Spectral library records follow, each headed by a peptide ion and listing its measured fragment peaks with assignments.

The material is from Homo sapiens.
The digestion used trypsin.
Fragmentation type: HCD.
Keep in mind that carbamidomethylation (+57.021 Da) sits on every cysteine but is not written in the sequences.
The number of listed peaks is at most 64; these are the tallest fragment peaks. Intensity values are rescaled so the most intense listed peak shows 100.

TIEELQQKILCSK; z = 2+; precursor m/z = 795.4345
(101.0713,7%) "Imm-Q"
(102.0552,12%) "Imm-E"
(120.0811,14%)
(127.0864,7%)
(129.1025,40%) "y1-H2O"
(130.0861,20%) "y1-NH3"
(136.0759,28%)
(147.1131,36%) "y1"
(157.0607,8%)
(173.1280,14%)
(187.1078,12%)
(187.1444,100%) "a2"
(199.1805,7%)
(201.1239,26%)
(202.0823,33%)
(212.1021,7%)
(215.1395,40%) "b2"
(226.1187,12%)
(227.1034,11%)
(234.1455,41%) "y2"
(258.1463,7%)
(259.0926,17%) "int EE"
(265.1303,6%)
(270.1431,7%)
(283.1398,28%)
(301.1514,36%)
(344.1808,20%) "b3"
(355.1619,8%)
(376.1617,7%) "y3-H2O"
(384.1868,15%)
(394.1756,40%) "y3"
(402.1971,21%)
(473.2238,21%) "b4"
(487.0866,19%)
(507.2624,26%) "y4"
(559.3220,15%) "y9++"
(595.2314,34%)
(620.3430,25%) "y5"
(623.8430,15%) "y10++"
(645.7512,7%)
(679.3557,19%) "y11-H2O++"
(688.3652,45%) "y11++"
(702.3552,23%)
(702.6810,21%)
(703.0167,13%)
(744.9024,12%) "y12++"
(748.4383,12%) "y6"
(759.3228,7%)
(786.9213,10%) "p-NH3++"
(787.4106,7%)
(789.3747,6%)
(798.3924,20%)
(859.4536,8%) "y7-NH3"
(876.4933,14%) "y7"
(987.5241,19%) "y8-NH3"
(1004.5585,31%) "y8"
(1083.5925,7%) "b9"
(1117.6232,15%) "y9"
(1125.4658,27%)
(1189.4586,55%)
(1226.5049,13%)
(1290.4945,20%)
(1375.7334,25%) "y11"
(1376.7139,20%)
Estimated confidence: near certain

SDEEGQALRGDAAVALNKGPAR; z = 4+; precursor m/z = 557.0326
(115.0501,26%)
(129.1026,17%)
(131.0816,11%)
(157.0603,86%)
(175.0707,63%) "a2"
(175.1181,21%) "y1"
(203.0656,89%) "b2"
(217.0818,13%) "int DE-CO"
(226.1184,12%) "int GPA"
(231.0970,11%) "int EE-CO"
(241.0813,18%) "int EE-H2O"
(245.0767,14%) "int DE"
(259.0921,6%) "int EE"
(264.6651,6%) "y5++"
(314.0983,11%) "b3-H2O"
(315.1304,13%) "int EGQ"
(321.6859,6%) "y6++"
(322.1872,12%)
(332.1080,26%) "b3"
(343.2095,16%) "y3"
(378.2285,6%) "y7++"
(400.2289,100%) "y4"
(413.7491,15%) "y8++"
(463.2830,17%) "y9++"
(465.9299,5%) "y14+++"
(466.2645,13%)
(485.2405,15%)
(503.6283,6%) "y15+++"
(527.3047,23%) "y16+++"
(528.3228,51%) "y5"
(569.9913,5%) "y17+++"
(570.3185,14%)
(583.3177,19%) "y12-NH3++"
(588.9964,94%) "y18+++"
(625.3414,13%) "y6-NH3"
(626.0114,16%)
(626.3375,23%)
(627.3323,6%)
(632.0103,84%) "y19+++"
(642.3662,78%) "y6"
(643.3589,38%)
(655.3500,5%)
(663.3470,11%)
(669.0240,30%)
(675.0243,75%) "y20+++"
(677.3561,12%)
(713.3662,27%) "y21+++"
(738.4252,5%) "y7-NH3"
(755.4483,35%) "y7"
(756.4421,21%)
(809.4755,11%)
(825.4570,6%)
(826.4880,52%) "y8"
(840.4303,26%)
(882.9957,17%) "y18++"
(925.5490,6%) "y9"
(939.4941,12%)
(969.4772,22%)
(1010.5380,11%)
(1068.5350,5%)
(1080.5037,15%)
(1098.5223,17%)
(1139.5847,5%)
(1197.5771,6%)
Estimated confidence: near certain

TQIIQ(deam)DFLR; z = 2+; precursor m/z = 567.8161
(119.0828,41%)
(120.0816,1%) "Imm-F"
(129.0671,1%)
(158.0940,3%) "y1-NH3"
(169.0622,2%)
(175.1206,13%) "y1"
(178.0512,7%)
(186.0889,3%)
(195.0782,33%)
(197.1307,2%)
(199.1825,4%) "int II-CO"
(202.1208,3%) "a2"
(212.1048,9%) "b2-H2O"
(213.0889,3%) "b2-NH3"
(213.9943,1%)
(227.1765,1%) "int II"
(230.1155,100%) "b2"
(237.1256,3%)
(243.1356,1%) "int IQ(deam)"
(263.1051,1%) "int DF"
(265.1215,2%)
(271.1784,3%) "y2-NH3"
(284.0121,6%)
(288.2047,3%) "y2"
(298.1782,2%)
(325.1906,3%) "b3-H2O"
(343.2004,14%) "b3"
(358.1651,2%) "int IQ(deam)D"
(418.2496,1%) "y3-NH3"
(435.2752,30%) "y3"
(505.2326,1%) "int IQ(deam)DF"
(550.3031,19%) "y4"
(661.3383,4%) "y5-H2O"
(675.3525,2%)
(679.3464,26%) "y5"
(792.4321,45%) "y6"
(905.5183,50%) "y7"
(906.5203,58%) "y7 isotope"
(1016.5522,4%) "y8-NH3"
(1017.5574,7%)
Estimated confidence: near certain

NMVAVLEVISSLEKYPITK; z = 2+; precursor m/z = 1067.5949
(175.1192,19%)
(183.1495,17%) "int PI-CO"
(200.1395,19%)
(203.1028,12%)
(211.1441,14%) "int PI"
(218.0960,19%) "a2"
(228.1343,25%)
(242.1136,38%)
(246.0909,56%) "b2"
(248.1606,35%) "y2"
(260.1243,25%)
(345.1592,73%) "b3"
(345.2132,26%)
(373.2090,17%)
(416.1969,100%) "b4"
(458.2984,84%) "y4"
(498.2381,14%) "b5-NH3"
(514.2996,15%)
(515.2654,55%) "b5"
(571.3210,22%)
(611.3220,17%) "b6-NH3"
(621.3613,34%) "y5"
(628.3484,24%) "b6"
(706.4362,92%)
(718.3901,18%)
(740.3644,22%) "b7-NH3"
(749.4570,23%) "y6"
(757.3906,36%) "b7"
(806.9473,16%)
(819.5215,21%)
(856.4607,35%) "b8"
(878.4988,27%) "y7"
(890.5583,27%)
(895.5228,16%) "y16++"
(933.4803,23%)
(945.0568,15%) "y17++"
(969.5469,21%) "b9"
(991.5858,13%) "y8"
(1049.5591,15%)
(1078.6152,37%) "y9"
(1080.5443,13%)
(1082.6019,16%)
(1110.6407,38%)
(1116.4625,13%)
(1151.5884,14%)
(1165.6498,83%) "y10"
(1234.1532,13%)
(1239.6871,22%)
(1278.7336,80%) "y11"
(1291.1583,12%)
(1364.6680,18%)
(1377.8037,46%) "y12"
(1382.7095,20%)
(1402.7510,22%)
(1403.7499,22%)
(1409.6752,12%)
(1414.7102,25%)
(1506.8467,67%) "y13"
(1587.7404,12%)
(1612.8876,84%)
(1619.9280,66%) "y14"
(1676.8965,35%) "b15"
(1719.0004,23%) "y15"
(1790.0311,31%) "y16"
Estimated confidence: near certain

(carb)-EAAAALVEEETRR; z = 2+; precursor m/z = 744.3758
(110.0719,10%)
(112.0872,12%) "Imm-R-NH3"
(120.0811,16%)
(127.0871,6%)
(129.1024,25%)
(130.0865,6%)
(136.0757,11%)
(145.0611,8%) "a1"
(147.1131,13%)
(157.1090,6%) "y1-H2O"
(169.0979,6%)
(173.0559,44%) "b1"
(173.0921,12%)
(175.1190,59%) "y1"
(214.1181,12%) "int AAA"
(229.1546,11%)
(244.0927,85%) "b2"
(285.1548,9%) "int AAAA"
(287.1351,8%) "a3"
(298.1039,10%)
(315.1295,77%) "b3"
(326.1454,9%)
(344.1587,10%)
(369.1404,12%)
(386.1664,68%) "b4"
(415.1953,9%)
(432.2707,12%) "y3"
(440.1758,11%)
(457.2041,54%) "b5"
(516.2853,9%)
(551.7985,11%) "y9++"
(553.2659,6%)
(561.3140,10%) "y4"
(565.7479,9%)
(570.2916,12%) "b6"
(574.2582,18%)
(587.3145,14%) "y10++"
(622.8298,12%) "y11++"
(658.3527,38%) "y12++"
(663.2848,7%)
(673.3307,10%) "y5-NH3"
(680.3005,54%)
(690.3531,10%) "y5"
(713.8685,18%)
(722.3404,6%)
(722.8746,100%)
(724.3684,7%)
(735.3615,7%)
(735.8631,91%) "p-NH3++"
(802.3682,27%) "y6-NH3"
(803.3819,10%)
(819.3944,12%) "y6"
(858.4251,7%)
(901.4386,23%) "y7-NH3"
(918.4680,11%) "y7"
(928.4697,7%)
(1014.5200,19%) "y8-NH3"
(1031.5499,9%) "y8"
(1042.5420,6%)
(1085.5571,18%) "y9-NH3"
(1102.5797,11%) "y9"
(1156.5873,10%) "y10-NH3"
(1314.6144,8%)
(1331.6410,7%)
Estimated confidence: near certain